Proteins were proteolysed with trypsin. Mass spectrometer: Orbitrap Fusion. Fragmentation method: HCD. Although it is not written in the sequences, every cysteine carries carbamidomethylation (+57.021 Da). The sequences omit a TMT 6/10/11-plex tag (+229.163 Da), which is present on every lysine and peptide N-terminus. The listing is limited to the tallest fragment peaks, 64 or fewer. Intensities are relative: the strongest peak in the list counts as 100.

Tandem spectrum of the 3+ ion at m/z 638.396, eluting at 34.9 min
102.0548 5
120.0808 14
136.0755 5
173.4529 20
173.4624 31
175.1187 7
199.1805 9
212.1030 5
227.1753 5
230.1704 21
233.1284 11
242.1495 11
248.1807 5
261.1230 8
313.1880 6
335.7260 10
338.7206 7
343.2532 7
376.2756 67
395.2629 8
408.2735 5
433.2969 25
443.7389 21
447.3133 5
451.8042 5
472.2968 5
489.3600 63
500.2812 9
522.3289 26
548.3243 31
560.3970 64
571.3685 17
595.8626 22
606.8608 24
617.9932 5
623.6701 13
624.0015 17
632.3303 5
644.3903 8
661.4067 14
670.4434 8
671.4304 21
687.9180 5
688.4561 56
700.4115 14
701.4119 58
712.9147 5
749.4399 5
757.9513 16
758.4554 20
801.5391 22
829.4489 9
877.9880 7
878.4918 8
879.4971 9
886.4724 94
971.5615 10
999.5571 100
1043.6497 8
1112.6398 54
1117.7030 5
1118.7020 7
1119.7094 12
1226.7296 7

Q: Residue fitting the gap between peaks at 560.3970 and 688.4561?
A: Here the gap is 128.0591, a match for glutamine (Q) with its residue mass of 128.0586.

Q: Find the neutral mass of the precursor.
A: It is 1912.166 Da, since (m/z − 1.00728) × 3 gives that value.

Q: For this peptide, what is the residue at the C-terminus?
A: It is lysine (K).

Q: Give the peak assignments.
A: [(102.0548, "imm E"), (199.1805, "internal LL-CO"), (227.1753, "internal LL"), (230.1704, "cleaved tag"), (242.1495, "internal IQ"), (313.1880, "internal IQA"), (376.2756, "y1"), (472.2968, "b2"), (489.3600, "y2"), (560.3970, "y3"), (571.3685, "b3"), (670.4434, "y4-H2O"), (671.4304, "y4-NH3"), (688.4561, "y4"), (700.4115, "b4"), (801.5391, "y5"), (829.4489, "b5"), (886.4724, "b6"), (971.5615, "a7"), (999.5571, "b7"), (1112.6398, "b8")]

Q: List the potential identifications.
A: ELVEEGLLIQALK
How sure: 0.99